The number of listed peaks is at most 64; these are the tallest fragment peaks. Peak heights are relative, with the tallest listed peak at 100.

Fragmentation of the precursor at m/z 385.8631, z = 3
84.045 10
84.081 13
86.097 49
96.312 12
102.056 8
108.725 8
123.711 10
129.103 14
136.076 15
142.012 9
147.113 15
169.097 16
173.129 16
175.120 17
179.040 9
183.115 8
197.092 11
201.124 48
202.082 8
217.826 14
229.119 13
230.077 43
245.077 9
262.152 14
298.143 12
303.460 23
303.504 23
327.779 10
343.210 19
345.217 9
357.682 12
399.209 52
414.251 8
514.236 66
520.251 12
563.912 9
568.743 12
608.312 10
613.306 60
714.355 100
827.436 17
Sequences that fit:
- VNDLTVDHSR (very strong, 99%)
Modified residues: none
Molecular formula: C47H78N16O18
Error: -0.5 ppm
Share of listed intensity explained: 64%
Protein match: Staphylococcal nuclease domain-containing protein 1 (Tudor-SN, Q9W0S7)
Residues: 513-522
Order not shown by the fragments: V1-D3
Peak assignments:
84.045 10 unassigned
84.081 13 unassigned
86.097 49 imm. L/I
96.312 12 unassigned
102.056 8 unassigned
108.725 8 unassigned
123.711 10 unassigned
129.103 14 unassigned
136.076 15 unassigned
142.012 9 unassigned
147.113 15 unassigned
169.097 16 unassigned
173.129 16 internal-TV-CO
175.120 17 y1
179.040 9 unassigned
183.115 8 unassigned
197.092 11 b2-NH3
201.124 48 internal-TV
202.082 8 internal-ND-CO
217.826 14 unassigned
229.119 13 internal-DL
230.077 43 internal-ND
245.077 9 unassigned
262.152 14 y2
298.143 12 unassigned
303.460 23 unassigned
303.504 23 unassigned
327.779 10 unassigned
343.210 19 unassigned
345.217 9 unassigned
357.682 12 y6 2+
399.209 52 y3
414.251 8 unassigned
514.236 66 y4
520.251 12 y9-NH3 2+
563.912 9 unassigned
568.743 12 unassigned
608.312 10 unassigned
613.306 60 y5
714.355 100 y6
827.436 17 y7

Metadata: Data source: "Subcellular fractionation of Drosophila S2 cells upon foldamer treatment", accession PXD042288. Source organism: Drosophila melanogaster. Recorded for this sample: material: cultured cells; medium: Schneider's Drosophila medium; time: 48 h. Proteins were subjected to digestion with trypsin. Spectra from Q Exactive HF, fragmentation method HCD.